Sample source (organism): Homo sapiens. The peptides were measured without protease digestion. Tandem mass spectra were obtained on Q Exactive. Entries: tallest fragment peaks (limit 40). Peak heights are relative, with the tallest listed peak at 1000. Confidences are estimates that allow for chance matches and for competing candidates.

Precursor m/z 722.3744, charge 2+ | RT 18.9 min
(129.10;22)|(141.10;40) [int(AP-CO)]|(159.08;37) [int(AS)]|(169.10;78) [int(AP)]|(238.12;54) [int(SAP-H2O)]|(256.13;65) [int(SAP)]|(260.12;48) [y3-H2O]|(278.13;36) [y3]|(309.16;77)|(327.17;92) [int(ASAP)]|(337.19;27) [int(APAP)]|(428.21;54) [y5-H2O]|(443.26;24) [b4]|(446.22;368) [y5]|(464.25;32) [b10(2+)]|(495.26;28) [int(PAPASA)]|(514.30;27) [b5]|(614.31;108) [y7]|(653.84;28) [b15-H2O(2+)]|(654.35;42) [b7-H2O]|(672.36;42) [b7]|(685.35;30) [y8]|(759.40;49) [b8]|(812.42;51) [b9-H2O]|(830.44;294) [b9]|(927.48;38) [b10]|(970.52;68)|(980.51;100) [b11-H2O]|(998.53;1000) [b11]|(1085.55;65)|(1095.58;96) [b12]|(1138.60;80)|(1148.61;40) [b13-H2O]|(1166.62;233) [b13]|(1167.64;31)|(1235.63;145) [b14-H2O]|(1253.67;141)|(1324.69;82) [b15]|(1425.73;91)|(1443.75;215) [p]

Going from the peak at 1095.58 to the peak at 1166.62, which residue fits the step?
A gap of 71.04 fits alanine (A), residue mass 71.04.

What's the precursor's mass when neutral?
1442.734 Da; that is (m/z − 1.00728) times 2.

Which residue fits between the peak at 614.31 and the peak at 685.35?
That is a gap of 71.04, so it matches alanine (A) (residue mass 71.04).

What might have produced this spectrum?
KADKASASAPAPASAT, 0.99

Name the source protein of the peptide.
Integral membrane protein 2C (ITM2C, Q9NQX7), residues 17 to 32.

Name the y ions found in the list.
y3, y5, y7 and y8.

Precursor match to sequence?
Calculated m/z: 722.3755; error: -1.6 ppm.